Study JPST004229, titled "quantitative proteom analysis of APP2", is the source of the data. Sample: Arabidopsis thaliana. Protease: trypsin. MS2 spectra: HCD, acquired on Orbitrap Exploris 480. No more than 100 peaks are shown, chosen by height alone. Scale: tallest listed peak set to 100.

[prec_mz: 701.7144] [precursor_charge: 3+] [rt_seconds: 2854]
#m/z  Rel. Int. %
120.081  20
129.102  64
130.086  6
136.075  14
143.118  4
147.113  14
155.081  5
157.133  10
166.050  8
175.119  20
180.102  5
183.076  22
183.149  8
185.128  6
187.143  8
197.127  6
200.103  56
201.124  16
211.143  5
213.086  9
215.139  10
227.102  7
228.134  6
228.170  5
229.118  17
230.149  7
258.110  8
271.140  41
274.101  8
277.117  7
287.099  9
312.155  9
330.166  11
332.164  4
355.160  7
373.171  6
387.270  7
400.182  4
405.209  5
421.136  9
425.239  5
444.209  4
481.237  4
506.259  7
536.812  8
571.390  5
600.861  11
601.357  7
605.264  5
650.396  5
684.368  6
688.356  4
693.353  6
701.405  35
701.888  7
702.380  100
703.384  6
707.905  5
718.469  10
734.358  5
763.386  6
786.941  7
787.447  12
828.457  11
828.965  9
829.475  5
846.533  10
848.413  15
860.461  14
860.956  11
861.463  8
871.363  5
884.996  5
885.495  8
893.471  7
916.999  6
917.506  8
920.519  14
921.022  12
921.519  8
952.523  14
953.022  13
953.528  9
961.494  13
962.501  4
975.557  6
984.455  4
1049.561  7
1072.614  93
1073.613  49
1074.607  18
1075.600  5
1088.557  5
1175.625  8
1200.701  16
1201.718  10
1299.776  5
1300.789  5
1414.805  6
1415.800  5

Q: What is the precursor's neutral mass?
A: The calculation (m/z − 1.00728) × 3 returns 2102.121 Da.

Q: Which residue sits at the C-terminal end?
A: Arginine [R].

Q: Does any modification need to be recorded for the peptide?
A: Affirmative: oxidation on M5.

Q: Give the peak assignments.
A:
175.119 → y1
387.270 → y3
571.390 → y5
718.469 → y6
846.533 → y7
975.557 → y8
1072.614 → y9
536.812 → y9++
1200.701 → y10
600.861 → y10++
1299.776 → y11
650.396 → y11++
1414.805 → y12
707.905 → y12++
786.941 → y14++
860.461 → y15++
916.999 → y16++
952.523 → y17++
200.103 → b2
271.140 → b3
693.353 → b13++
828.457 → y15-CH4SO++
884.996 → y16-CH4SO++
920.519 → y17-CH4SO++
183.076 → b2-NH3
157.133 → internal-AL-CO
185.128 → internal-AL
227.102 → internal-PE
228.170 → internal-VK
258.110 → internal-EQ
274.101 → internal-SAD
332.164 → internal-ALM[+15.9949]
355.160 → internal-PEQ
373.171 → internal-SADV
421.136 → internal-M[+15.9949]SAD
120.081 → Imm-F
787.447 → y14++ isotope
828.965 → y15-CH4SO++ isotope
860.956 → y15++ isotope
861.463 → y15++ 2nd isotope
885.495 → y16-CH4SO++ isotope
917.506 → y16++ isotope
921.022 → y17-CH4SO++ isotope
921.519 → y17-CH4SO++ 2nd isotope
953.022 → y17++ isotope
953.528 → y17++ 2nd isotope
1073.613 → y9 isotope
1074.607 → y9 2nd isotope
1300.789 → y11 isotope
1415.800 → y12 isotope

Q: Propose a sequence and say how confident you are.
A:
#1 AQALM[+15.9949]SADVKPEQFAILVR [99%]

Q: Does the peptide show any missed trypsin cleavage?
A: The peptide contains none.

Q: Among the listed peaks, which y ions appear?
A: y1, y3, y5, y6, y7, y8, y9, y10, y11, y12, y14, y15, y16 and y17.

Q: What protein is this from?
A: Hyperosmolality-gated Ca2+ permeable channel 3.1 (OSCA3.1, Q9C8G5), residues 179 to 197 (not unique: other genes encoding it, 2).